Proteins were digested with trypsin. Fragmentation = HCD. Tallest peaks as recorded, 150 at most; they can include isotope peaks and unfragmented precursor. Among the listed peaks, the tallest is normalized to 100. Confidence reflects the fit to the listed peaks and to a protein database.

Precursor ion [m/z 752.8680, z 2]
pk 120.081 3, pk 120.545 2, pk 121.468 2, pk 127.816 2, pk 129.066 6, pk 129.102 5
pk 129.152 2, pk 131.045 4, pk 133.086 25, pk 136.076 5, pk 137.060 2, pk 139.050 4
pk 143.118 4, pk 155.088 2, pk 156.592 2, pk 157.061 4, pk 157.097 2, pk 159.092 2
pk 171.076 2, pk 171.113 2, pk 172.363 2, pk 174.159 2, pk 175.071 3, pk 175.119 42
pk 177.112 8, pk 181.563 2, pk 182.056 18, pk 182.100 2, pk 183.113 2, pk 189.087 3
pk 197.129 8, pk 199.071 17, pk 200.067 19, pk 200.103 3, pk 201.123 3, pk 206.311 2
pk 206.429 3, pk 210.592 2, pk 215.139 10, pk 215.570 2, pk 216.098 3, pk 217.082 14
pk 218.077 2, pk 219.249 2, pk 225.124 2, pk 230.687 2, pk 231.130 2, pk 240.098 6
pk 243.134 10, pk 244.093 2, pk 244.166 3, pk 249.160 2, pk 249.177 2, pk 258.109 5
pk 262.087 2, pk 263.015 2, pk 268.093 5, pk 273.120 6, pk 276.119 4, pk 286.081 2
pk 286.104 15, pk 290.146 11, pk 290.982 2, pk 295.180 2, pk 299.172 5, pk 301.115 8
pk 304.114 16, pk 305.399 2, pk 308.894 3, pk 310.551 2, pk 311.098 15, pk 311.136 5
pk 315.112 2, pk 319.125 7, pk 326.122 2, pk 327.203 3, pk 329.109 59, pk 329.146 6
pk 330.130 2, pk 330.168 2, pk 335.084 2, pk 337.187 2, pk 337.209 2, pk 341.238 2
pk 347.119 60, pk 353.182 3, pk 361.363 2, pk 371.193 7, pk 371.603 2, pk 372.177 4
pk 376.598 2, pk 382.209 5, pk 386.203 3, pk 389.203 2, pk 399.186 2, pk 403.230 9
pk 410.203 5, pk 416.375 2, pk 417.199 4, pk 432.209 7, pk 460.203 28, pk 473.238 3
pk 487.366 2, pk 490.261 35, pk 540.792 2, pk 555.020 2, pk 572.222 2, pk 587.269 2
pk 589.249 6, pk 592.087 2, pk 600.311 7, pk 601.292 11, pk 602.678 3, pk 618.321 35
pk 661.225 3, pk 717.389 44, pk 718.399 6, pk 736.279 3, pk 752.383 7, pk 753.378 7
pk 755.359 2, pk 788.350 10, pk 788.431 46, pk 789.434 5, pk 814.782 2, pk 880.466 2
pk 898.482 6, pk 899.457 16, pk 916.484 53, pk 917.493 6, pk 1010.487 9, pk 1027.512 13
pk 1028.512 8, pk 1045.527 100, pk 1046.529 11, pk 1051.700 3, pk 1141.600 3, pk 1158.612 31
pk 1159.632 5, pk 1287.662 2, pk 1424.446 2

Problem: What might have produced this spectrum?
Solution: [Carbamyl]-SSEIEQAVQSLDR
Certainty: 0.99
Lower-ranked matches: -

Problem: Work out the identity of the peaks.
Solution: b1 = 131.045; internal AV-CO = 143.118; internal AV = 171.113; y1 = 175.119; internal SL-H2O = 183.113; internal SE-CO = 189.087; internal SE-H2O = 199.071; b2-H2O = 200.067; internal QA = 200.103; internal SL = 201.123; internal EI-CO = 215.139; internal QS = 216.098; internal SE = 217.082; b2 = 218.077; internal EI-H2O = 225.124; internal EQ-H2O = 240.098; internal EI = 243.134; internal EQ = 258.109; y2-NH3 = 273.120; y2 = 290.146; internal QAV = 299.172; internal EQA-H2O = 311.136; a3 = 319.125; b3-H2O = 329.109; internal EQA = 329.146; internal SEI = 330.168; b3 = 347.119; internal IEQ-H2O = 353.182; internal IEQ = 371.193; internal EIE = 372.177; y3-NH3 = 386.203; y3 = 403.230; a4 = 432.209; b4 = 460.203; y4-NH3 = 473.238; y4 = 490.261; b5 = 589.249; y5-H2O = 600.311; y5-NH3 = 601.292; y5 = 618.321; y6 = 717.389; y6 isotope = 718.399; b7 = 788.350; y7 = 788.431; y7 isotope = 789.434; y8-H2O = 898.482; y8-NH3 = 899.457; y8 = 916.484; y8 isotope = 917.493; y9-H2O = 1027.512; y9-H2O isotope = 1028.512; y9 = 1045.527; y9 isotope = 1046.529; y10 = 1158.612; y11 = 1287.662